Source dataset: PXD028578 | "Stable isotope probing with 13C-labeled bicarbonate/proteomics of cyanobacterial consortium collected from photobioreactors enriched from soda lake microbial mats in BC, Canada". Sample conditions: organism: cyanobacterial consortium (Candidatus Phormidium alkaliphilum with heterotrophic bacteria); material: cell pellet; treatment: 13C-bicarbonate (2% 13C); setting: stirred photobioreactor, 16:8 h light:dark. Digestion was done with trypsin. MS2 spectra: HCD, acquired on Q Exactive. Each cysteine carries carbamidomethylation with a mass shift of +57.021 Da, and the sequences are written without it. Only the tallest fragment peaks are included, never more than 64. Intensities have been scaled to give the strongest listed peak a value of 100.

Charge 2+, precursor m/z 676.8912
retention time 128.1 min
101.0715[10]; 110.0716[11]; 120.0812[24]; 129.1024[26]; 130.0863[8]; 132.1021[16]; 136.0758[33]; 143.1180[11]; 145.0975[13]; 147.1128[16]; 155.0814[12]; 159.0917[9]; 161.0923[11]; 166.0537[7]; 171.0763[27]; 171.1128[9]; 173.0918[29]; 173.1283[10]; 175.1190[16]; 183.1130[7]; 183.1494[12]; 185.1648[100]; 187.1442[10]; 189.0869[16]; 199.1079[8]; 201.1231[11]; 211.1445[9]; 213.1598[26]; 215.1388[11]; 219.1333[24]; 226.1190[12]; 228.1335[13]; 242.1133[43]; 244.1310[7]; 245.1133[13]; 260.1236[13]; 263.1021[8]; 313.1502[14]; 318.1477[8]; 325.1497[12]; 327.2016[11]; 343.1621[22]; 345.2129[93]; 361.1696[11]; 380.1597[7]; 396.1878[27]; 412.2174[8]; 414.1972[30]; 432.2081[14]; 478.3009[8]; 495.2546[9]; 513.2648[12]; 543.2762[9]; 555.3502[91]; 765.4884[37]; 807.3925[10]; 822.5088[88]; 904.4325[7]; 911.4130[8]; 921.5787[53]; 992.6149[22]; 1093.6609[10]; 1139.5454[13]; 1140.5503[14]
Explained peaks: y1 = 147.1128 | y3 = 345.2129 | y5 = 555.3502 | y7 = 765.4884 | y8 = 822.5088 | y9 = 921.5787 | y10 = 992.6149 | y11 = 1093.6609 | b2 = 189.0869 | b3 = 260.1236 | b4 = 361.1696 | b5 = 432.2081 | y1-H2O = 129.1024 | y1-NH3 = 130.0863 | y3-H2O = 327.2016 | b2-H2O = 171.0763 | b3-H2O = 242.1133 | b4-H2O = 343.1621 | b5-H2O = 414.1972 | b6-H2O = 513.2648 | a2 = 161.0923 | internal AV-CO = 143.1180 | internal AT-CO = 145.0975 | internal GP = 155.0814 | internal AV = 171.1128 | internal AT = 173.0918 | internal PI-CO = 183.1494 | internal PT = 199.1079 | internal PI = 211.1445 | internal ATA-H2O = 226.1190 | internal AVG = 228.1335 | internal ATA = 244.1310
Possible peptides:
1. TSATAVGPIPLPTK | confident
Error: -2.4 ppm
Intensity explained: 61%
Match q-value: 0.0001